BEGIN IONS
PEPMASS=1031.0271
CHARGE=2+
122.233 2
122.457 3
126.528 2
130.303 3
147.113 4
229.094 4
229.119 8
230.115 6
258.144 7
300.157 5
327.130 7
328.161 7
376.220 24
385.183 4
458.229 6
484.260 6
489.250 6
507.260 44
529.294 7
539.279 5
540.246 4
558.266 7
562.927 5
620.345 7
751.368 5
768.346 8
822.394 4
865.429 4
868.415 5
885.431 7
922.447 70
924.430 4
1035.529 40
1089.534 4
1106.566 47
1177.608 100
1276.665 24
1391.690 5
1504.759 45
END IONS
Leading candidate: LDATGVNNVAALGNMIMTQK - 99%
Mods: none
Monoisotopic mass: 2060.0394 Da
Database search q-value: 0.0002
Assigned peaks:
147.113 y(1)
229.094 internal NN
229.119 b(2)
230.115 internal TQ
258.144 y(2)-NH3
300.157 b(3)
328.161 internal VNN
376.220 y(3)
385.183 internal GVNN
458.229 b(5)
489.250 y(4)-H2O
507.260 y(4)
539.279 b(6)-H2O
620.345 y(5)
768.346 b(8)-NH3
865.429 y(7)
922.447 y(8)
1035.529 y(9)
1089.534 y(10)-NH3
1106.566 y(10)
1177.608 y(11)
1276.665 y(12)
1504.759 y(14)

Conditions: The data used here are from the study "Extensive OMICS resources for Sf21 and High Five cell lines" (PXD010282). The study covers Spodoptera frugiperda and Trichoplusia ni. Recorded for this sample: strain: High Five; material: cells; extract: tryptic peptides, high pH reversed-phase prefractionated; method: MaxQuant Andromeda peak list, HCD FTMS. Digestion: trypsin. Note that fragments of known charge are reported as if singly charged.